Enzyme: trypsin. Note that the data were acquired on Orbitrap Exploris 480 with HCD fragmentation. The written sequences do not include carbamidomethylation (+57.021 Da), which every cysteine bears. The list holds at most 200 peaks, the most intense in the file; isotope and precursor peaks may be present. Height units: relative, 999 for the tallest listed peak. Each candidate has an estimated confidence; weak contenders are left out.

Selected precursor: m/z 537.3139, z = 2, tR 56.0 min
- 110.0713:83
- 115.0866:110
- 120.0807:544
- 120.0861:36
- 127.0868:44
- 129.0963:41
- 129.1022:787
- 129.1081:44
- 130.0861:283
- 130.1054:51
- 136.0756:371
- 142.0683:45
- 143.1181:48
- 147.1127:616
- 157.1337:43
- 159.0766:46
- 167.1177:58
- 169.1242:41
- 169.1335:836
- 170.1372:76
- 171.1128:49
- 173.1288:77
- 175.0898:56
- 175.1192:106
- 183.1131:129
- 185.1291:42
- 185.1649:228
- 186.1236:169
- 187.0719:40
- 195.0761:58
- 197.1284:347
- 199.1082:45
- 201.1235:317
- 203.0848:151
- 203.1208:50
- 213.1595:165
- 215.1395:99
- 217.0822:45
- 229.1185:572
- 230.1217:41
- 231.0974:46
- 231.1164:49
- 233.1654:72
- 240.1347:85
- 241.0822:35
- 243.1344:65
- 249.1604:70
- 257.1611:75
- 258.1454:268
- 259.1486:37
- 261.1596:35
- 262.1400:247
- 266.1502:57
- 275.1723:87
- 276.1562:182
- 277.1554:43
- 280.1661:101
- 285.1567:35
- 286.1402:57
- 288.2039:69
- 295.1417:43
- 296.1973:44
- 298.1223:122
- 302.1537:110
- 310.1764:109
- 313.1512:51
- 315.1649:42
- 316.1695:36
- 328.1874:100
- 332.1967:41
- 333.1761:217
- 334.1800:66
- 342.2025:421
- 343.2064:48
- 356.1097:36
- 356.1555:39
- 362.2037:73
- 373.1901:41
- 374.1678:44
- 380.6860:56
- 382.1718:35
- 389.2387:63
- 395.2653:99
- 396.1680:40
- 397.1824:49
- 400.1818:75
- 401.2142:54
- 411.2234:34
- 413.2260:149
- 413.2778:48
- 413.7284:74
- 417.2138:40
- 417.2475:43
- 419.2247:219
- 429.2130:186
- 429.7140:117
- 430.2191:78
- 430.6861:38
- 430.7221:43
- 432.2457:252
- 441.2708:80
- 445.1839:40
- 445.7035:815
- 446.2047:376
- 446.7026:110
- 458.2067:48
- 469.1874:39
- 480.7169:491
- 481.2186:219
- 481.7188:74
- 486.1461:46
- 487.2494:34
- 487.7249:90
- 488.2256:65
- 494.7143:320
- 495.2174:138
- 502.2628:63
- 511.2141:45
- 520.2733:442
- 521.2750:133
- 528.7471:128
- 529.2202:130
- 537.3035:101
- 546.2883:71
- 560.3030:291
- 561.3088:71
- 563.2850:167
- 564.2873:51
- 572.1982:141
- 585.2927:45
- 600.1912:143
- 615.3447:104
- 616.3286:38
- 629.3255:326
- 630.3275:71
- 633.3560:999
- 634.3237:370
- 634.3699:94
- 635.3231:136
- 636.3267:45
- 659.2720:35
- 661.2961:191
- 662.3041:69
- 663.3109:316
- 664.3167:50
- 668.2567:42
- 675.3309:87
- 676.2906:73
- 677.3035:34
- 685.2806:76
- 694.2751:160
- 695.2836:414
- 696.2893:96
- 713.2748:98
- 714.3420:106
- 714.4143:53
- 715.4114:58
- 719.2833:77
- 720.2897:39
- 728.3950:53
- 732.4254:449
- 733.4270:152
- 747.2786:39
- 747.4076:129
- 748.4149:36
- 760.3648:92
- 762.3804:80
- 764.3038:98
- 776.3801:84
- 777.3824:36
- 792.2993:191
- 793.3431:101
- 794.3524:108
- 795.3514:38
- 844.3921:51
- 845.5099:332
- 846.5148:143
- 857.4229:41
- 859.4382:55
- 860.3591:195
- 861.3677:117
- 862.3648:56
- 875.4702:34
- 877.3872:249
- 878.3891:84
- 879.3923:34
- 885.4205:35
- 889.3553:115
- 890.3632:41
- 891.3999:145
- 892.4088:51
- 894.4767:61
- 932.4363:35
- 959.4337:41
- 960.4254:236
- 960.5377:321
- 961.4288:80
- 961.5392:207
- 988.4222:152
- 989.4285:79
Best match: IDLVLTGSQK
Confidence: confident, 99%
Also possible: n/a
Modifications: none; Elemental formula: C47H84N12O16; Precursor mass error: +0.4 ppm; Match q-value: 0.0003; Observed mass: 1072.613 Da
Peak labels:
633.3560: y6
129.1022: y1-H2O
147.1127: y1
229.1185: b2
732.4254: y7
520.2733: y5
342.2025: b3
845.5099: y8
960.5377: y9
201.1235: a2
130.0861: y1-NH3
258.1454: y2-NH3
419.2247: y4
961.5392: y9 iso1
733.4270: y7 iso1
846.5148: y8 iso1
521.2750: y5 iso1
615.3447: y6-H2O
328.1874: int DLV
275.1723: y2
441.2708: b4
257.1611: y2-H2O
362.2037: y3
502.2628: y5-H2O
401.2142: y4-H2O
714.4143: y7-H2O
130.1054: y1-H2O iso1
413.2778: a4
343.2064: b3 iso1
374.1678: int TGSQ
230.1217: b2 iso1
616.3286: y6-NH3
259.1486: y2-NH3 iso1